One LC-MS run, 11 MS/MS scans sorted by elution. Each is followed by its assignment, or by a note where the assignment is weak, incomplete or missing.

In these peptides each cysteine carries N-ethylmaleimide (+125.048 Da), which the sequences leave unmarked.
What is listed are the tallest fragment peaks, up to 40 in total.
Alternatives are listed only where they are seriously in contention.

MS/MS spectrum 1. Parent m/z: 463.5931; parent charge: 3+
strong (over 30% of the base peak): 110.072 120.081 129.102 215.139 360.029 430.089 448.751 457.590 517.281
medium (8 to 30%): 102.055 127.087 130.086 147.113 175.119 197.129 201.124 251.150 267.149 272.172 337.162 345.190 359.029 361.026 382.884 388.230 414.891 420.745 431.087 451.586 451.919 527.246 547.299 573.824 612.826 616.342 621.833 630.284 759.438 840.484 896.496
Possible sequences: unknown
Neutral mass: 1387.757 Da

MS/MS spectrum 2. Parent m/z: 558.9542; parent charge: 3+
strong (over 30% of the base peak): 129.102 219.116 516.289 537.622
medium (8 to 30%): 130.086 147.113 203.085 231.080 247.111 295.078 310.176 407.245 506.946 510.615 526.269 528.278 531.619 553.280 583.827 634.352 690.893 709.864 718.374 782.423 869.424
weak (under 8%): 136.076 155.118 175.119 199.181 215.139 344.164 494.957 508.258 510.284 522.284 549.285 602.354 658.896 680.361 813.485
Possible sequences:
- MM[Dioxidation]LTHLVVRPGM[Oxidation]GGK [unlikely, 25%]
- M[Dioxidation]MLTHLVVRPGM[Oxidation]GGK [unlikely, 10%]
Neutral mass: 1673.841 Da
Fragment annotation for the leading candidate: 147.113 (y1) | 718.374 (y7) | 583.827 (y11++) | 634.352 (y12++) | 690.893 (y13++) | 295.078 (b2) | 129.102 (y1-H2O) | 130.086 (y1-NH3) | 602.354 (y12-CH4SO++) | 658.896 (y13-CH4SO++) | 537.622 (parent-CH4SO+++) | 553.280 (parent-NH3+++)

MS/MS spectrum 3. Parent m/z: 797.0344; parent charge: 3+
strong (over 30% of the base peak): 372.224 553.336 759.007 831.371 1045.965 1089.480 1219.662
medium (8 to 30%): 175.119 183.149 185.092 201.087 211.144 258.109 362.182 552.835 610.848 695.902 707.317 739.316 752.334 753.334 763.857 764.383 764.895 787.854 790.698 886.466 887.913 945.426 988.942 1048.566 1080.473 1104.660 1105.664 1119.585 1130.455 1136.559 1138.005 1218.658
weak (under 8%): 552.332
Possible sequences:
- LPSNSDLSAPREECFENAAGR picked at isotope +1 [confident, 99%]
Mods: only the fixed ones | Formula: C99H154N30O37S | Backbone bonds with an ion: 10 of 20 | Neutral mass: 2388.081 Da (M+1 peak) | Order not fixed by the main ion series: P10-G20
Fragment annotation: 175.119 (y1) | 752.334 (y12++) | 787.854 (y13++) | 831.371 (y14++) | 887.913 (y15++) | 945.426 (y16++) | 988.942 (y17++) | 1045.965 (y18++) | 1089.480 (y19++) | 1138.005 (y20++) | 759.007 (y20+++) | 211.144 (b2) | 1080.473 (y19-H2O++) | 183.149 (a2) | 790.698 (parent-H2O+++)

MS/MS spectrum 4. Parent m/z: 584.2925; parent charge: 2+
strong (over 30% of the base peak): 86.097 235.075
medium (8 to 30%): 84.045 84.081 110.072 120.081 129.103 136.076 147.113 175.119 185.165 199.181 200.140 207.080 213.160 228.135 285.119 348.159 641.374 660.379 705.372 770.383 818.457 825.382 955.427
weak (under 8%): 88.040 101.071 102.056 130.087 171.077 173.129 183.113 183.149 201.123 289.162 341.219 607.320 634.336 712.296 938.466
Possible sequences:
- [Delta:H(2)C(2)]-SGNIYEGVFR [likely, 65%]
Neutral mass: 1166.570 Da
Fragment annotation: 175.119 (y1) | 607.320 (y5) | 770.383 (y6) | 171.077 (b2) | 285.119 (b3) | 84.045 (imm. E-H2O) | 86.097 (imm. L/I) | 102.056 (imm. E) | 120.081 (imm. F) | 136.076 (imm. Y)

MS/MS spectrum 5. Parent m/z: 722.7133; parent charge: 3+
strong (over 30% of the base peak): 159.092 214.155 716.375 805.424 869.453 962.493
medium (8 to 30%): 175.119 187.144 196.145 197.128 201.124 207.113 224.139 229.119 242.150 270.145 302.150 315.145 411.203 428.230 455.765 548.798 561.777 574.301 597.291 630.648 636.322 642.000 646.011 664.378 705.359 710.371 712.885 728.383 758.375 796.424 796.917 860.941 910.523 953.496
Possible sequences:
- QIWQGQSQIADHLRELSR picked at isotope +1 [probable, 90%]
Mods: none | Formula: C93H149N31O29 | Backbone bonds with an ion: 7 of 17 | Source protein: Ergic53, isoform A (ergic53, Q9V3A8) | Neutral mass: 2165.118 Da (M+1 peak) | Order not fixed by the main ion series: Q1-I2, G5-Q6, S7-I9, A10-D11, H12-S17
Fragment annotation: 175.119 (y1) | 910.523 (y7) | 455.765 (y7++) | 548.798 (y9++) | 712.885 (y12++) | 805.424 (y14++) | 869.453 (y15++) | 962.493 (y16++) | 642.000 (y16+++) | 242.150 (b2) | 428.230 (b3) | 796.424 (y14-H2O++) | 796.917 (y14-NH3++) | 860.941 (y15-NH3++) | 953.496 (y16-H2O++) | 224.139 (b2-H2O) | 411.203 (b3-NH3) | 214.155 (a2) | 716.375 (parent-H2O+++) | 201.124 (int. LS) | 315.145 (int. WQ) | 159.092 (imm. W)

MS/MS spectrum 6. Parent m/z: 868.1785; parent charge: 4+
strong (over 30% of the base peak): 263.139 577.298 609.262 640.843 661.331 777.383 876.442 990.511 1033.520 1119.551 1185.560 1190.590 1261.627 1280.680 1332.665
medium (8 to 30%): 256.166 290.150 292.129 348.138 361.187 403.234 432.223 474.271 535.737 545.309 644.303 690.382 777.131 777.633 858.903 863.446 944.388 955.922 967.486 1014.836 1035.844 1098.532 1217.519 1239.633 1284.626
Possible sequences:
- GQYQALSQDPNSLSNLDQDLPNNM[Oxidation]IHQVAIK picked at isotope +2 [possible, 55%]
Neutral mass: 3468.685 Da (M+2 peak)
Fragment annotation: 1280.680 (y11) | 640.843 (y11++) | 876.442 (y15++) | 1033.520 (y18++) | 1190.590 (y21++) | 661.331 (b6) | 644.303 (b6-NH3)

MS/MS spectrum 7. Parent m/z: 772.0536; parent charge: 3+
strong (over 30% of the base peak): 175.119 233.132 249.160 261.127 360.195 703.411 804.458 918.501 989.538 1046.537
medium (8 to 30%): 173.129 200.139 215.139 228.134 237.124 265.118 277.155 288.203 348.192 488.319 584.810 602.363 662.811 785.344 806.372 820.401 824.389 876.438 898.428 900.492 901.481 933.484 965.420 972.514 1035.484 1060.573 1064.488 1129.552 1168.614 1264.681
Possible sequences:
- M[Oxidation]LVSEFTLSDNAANTTNSLLR picked at isotope +1 [confident, 99%]
Mods: oxidation on M1 | Formula: C97H161N27O36S | Backbone bonds with an ion: 12 of 20 | Neutral mass: 2313.139 Da (M+1 peak) | Order not fixed by the main ion series: M1-L2, S4-T7, L8-N11, S18-L19
Fragment annotation: 175.119 (y1) | 288.203 (y2) | 488.319 (y4) | 602.363 (y5) | 703.411 (y6) | 804.458 (y7) | 918.501 (y8) | 989.538 (y9) | 1060.573 (y10) | 261.127 (b2) | 360.195 (b3) | 824.389 (b7) | 900.492 (y8-H2O) | 901.481 (y8-NH3) | 972.514 (y9-NH3) | 806.372 (b7-H2O) | 233.132 (a2) | 215.139 (int. TL)

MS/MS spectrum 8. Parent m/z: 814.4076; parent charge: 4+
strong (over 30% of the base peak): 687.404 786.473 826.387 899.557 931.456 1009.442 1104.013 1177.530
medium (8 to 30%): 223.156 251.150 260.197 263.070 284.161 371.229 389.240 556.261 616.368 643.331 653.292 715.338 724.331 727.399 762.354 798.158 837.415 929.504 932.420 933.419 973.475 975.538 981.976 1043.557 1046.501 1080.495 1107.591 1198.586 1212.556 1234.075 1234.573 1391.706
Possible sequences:
- HLLNSCTDPFNRQPLTEDM[Oxidation]LVANIELK picked at isotope +2 [confident, 99%]
Mods: oxidation on M19 | Formula: C141H226N38O46S2 | Backbone bonds with an ion: 14 of 26 | Source protein: Ubiquitin conjugation factor E4 B (Ube4B, Q9VK44) | Neutral mass: 3253.601 Da (M+2 peak) | Order not fixed by the main ion series: H1-L2, L3-D8, P9-R12, P14-L15, N23-I24, L26-K27
Fragment annotation: 260.197 (y2) | 389.240 (y3) | 616.368 (y5) | 687.404 (y6) | 786.473 (y7) | 899.557 (y8) | 1391.706 (y12) | 251.150 (b2) | 1009.442 (b8) | 762.354 (b12++) | 826.387 (b13++) | 931.456 (b15++) | 981.976 (b16++) | 1046.501 (b17++) | 1104.013 (b18++) | 1177.530 (b19++) | 1234.075 (b20++) | 371.229 (y3-H2O) | 973.475 (b16-NH3++) | 223.156 (a2) | 263.070 (int. DM[Oxidation]) | 556.261 (int. PLTED) | 643.331 (int. PFNRQ) | 1234.573 (b20++ isotope)

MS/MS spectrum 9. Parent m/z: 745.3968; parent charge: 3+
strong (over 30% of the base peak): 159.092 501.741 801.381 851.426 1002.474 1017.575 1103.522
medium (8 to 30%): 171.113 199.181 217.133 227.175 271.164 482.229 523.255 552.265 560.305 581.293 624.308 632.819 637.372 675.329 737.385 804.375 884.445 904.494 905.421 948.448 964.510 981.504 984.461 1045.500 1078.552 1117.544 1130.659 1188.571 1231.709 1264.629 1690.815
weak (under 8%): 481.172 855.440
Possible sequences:
- IKTFIWDLITPTEDGEVQK picked at isotope +1 [probable, 90%]
Mods: none | Formula: C103H161N23O32 | Backbone bonds with an ion: 8 of 18 | Source protein: Kismet, isoform C (kis, B7Z002) | Neutral mass: 2233.169 Da (M+1 peak) | Order not fixed by the main ion series: I1-D7, G15-K19
Fragment annotation: 560.305 (y5) | 675.329 (y6) | 804.375 (y7) | 905.421 (y8) | 1002.474 (y9) | 501.741 (y9++) | 1103.522 (y10) | 552.265 (y10++) | 904.494 (b7) | 1017.575 (b8) | 1130.659 (b9) | 1231.709 (b10) | 984.461 (y9-H2O) | 199.181 (int. LI-CO) | 227.175 (int. LI) | 159.092 (imm. W)

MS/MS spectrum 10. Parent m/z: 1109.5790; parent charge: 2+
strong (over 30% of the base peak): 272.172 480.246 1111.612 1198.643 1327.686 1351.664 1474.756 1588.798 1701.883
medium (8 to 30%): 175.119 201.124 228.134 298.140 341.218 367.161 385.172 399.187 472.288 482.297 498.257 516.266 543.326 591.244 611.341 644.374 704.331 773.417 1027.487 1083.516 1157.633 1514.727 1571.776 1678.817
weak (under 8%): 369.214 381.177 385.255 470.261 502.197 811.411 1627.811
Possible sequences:
- ESVSLINFESPLQETASIPR picked at isotope +1 [confident, 99%]
Mods: none | Formula: C97H157N25O34 | Backbone bonds with an ion: 13 of 19 | Source protein: Rudhira, isoform G (rudhira, A0A6H2EFK5) | Neutral mass: 2217.143 Da (M+1 peak) | Order not fixed by the main ion series: E1-L5, P11-Q13
Fragment annotation: 175.119 (y1) | 272.172 (y2) | 385.255 (y3) | 472.288 (y4) | 543.326 (y5) | 644.374 (y6) | 773.417 (y7) | 1111.612 (y10) | 1198.643 (y11) | 1327.686 (y12) | 1474.756 (y13) | 1588.798 (y14) | 1701.883 (y15) | 516.266 (b5) | 1571.776 (y14-NH3) | 298.140 (b3-H2O) | 385.172 (b4-H2O) | 498.257 (b5-H2O) | 611.341 (b6-H2O) | 201.124 (int. SL) | 228.134 (int. IN) | 341.218 (int. LIN) | 369.214 (int. ASIP)

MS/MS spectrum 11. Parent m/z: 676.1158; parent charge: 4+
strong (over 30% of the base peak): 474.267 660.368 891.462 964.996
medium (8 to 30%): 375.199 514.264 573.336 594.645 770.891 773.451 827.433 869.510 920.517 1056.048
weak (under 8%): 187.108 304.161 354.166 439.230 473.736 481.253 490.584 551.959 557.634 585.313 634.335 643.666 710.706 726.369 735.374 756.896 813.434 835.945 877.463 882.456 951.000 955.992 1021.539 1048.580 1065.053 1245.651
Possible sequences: no reliable match
Neutral mass: 2700.434 Da

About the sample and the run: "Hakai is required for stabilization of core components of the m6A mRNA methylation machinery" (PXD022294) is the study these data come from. Sample organism: Drosophila melanogaster. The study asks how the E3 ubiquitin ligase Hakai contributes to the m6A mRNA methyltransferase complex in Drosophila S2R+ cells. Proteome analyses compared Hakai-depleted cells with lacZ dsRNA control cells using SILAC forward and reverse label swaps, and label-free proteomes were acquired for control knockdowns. Sample conditions: strain: S2R+; material: cells; genotype: control knockdown (lacZ dsRNA). The sample was digested using trypsin. Mass spectrometer Q Exactive Plus, fragmentation HCD.